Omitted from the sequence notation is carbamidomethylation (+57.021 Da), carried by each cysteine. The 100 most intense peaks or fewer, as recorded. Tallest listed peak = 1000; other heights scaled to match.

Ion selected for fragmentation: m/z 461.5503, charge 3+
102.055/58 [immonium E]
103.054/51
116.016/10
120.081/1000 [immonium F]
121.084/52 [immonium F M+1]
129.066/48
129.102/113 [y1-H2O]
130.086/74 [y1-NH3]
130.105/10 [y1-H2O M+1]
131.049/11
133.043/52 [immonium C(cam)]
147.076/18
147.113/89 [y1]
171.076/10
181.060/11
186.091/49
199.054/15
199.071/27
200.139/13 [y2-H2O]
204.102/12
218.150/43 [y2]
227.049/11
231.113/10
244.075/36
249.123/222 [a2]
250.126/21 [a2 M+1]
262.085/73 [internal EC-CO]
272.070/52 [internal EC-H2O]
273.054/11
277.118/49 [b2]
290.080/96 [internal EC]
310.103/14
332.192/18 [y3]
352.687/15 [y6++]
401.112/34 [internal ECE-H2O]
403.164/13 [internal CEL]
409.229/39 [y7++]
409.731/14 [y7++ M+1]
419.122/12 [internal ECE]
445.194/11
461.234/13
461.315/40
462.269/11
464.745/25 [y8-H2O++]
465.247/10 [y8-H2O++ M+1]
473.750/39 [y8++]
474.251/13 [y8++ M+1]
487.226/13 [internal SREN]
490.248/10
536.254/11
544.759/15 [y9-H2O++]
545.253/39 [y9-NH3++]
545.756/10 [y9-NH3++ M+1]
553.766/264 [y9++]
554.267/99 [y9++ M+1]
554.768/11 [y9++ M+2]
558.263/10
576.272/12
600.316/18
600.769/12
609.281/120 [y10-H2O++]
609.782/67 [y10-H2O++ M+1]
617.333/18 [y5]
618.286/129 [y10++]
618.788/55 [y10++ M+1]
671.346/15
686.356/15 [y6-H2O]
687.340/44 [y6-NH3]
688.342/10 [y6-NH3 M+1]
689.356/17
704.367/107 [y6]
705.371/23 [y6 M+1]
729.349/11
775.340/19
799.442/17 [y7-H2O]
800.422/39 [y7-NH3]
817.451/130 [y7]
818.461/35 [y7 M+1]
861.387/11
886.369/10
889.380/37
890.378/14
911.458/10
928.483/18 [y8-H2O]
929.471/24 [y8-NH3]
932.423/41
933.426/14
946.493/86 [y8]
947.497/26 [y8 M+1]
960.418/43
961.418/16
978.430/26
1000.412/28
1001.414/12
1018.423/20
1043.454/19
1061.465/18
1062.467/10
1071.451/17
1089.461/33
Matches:
1) FECELSRENAK - high
Modifications: only the fixed ones
Elemental formula: C57H91N17O21S
Theoretical neutral mass: 1381.6296 Da
Error: -0.4 ppm
Share of listed intensity explained: 80%
Bond coverage: 9 of 10
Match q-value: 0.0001

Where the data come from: Species sampled: Homo sapiens. Sample conditions: material: right atrium biopsy; clinical group: mitral valve regurgitation; fraction: 2. The peptides come from proteins digested with trypsin. The instrument was Q Exactive, and the fragmentation method was HCD.